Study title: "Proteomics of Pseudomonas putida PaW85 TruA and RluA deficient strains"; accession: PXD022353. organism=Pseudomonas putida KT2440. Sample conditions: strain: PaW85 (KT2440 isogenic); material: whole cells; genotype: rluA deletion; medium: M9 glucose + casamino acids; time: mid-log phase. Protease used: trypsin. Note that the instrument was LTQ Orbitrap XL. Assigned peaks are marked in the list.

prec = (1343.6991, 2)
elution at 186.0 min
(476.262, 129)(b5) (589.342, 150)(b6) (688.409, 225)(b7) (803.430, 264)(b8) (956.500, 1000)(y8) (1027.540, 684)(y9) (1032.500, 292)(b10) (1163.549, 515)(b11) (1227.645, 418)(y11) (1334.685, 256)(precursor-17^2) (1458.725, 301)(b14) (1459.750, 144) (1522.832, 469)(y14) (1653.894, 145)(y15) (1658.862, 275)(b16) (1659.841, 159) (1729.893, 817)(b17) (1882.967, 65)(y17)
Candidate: HGPLALVDNDMPVVTVAPNNELLEK with an M+1 precursor
Match confidence: fairly high
Other possibilities: none
Modifications: none
Intensity explained: 95%
Bonds covered: 9 of 24
Stretches of unproven order: H1-A5, N9-D10, P12-V14, T15-V16, P18-K25